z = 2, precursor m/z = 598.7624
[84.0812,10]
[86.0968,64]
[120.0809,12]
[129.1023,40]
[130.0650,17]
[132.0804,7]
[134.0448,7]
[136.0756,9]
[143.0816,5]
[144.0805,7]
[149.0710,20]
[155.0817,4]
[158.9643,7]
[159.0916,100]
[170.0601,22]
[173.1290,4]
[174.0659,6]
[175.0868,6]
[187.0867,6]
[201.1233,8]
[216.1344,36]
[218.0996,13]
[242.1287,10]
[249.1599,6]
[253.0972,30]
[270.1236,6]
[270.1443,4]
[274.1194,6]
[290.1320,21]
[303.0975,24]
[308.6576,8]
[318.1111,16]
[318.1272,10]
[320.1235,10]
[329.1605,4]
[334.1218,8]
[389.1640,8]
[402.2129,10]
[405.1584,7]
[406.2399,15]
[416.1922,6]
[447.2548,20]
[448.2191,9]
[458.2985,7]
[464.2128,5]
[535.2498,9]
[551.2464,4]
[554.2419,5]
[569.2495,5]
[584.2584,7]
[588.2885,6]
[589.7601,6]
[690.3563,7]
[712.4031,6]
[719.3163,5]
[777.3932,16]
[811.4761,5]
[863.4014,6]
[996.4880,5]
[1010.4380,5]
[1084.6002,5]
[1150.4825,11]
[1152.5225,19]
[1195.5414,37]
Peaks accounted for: y1 134.0448, y2 320.1235, y3 448.2191, y4 535.2498, y7 863.4014, y8 1010.4380, b2 334.1218, b3 405.1584, b2-CH4SO 270.1236, p-H2O++ 589.7601, internal-AAW 329.1605, internal-WSK 402.2129, internal-AAWS 416.1922, internal-WSKW 588.2885, imm K-NH3 84.0812, imm W 159.0916
Peptide: WM[Oxidation]AAWSKWD - confident
Elemental formula: C57H73N13O14S
Calculated monoisotopic mass: 1195.5121 Da
Explained intensity: 25%
Bond coverage: 7 of 8
Source protein: Ammonia-monooxygenase subunit A (amoA, F4N9Y5)
Residues: 208-216
Taxon: Nitrososphaera viennensis
Observed mass: 1195.510 Da

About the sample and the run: The biological material was derived from Nitrososphaera viennensis EN76. The digest was prepared with trypsin. Note that the instrument was Q Exactive HF. Fragment m/z values are singly charged equivalents where a charge could be assigned, and as recorded otherwise.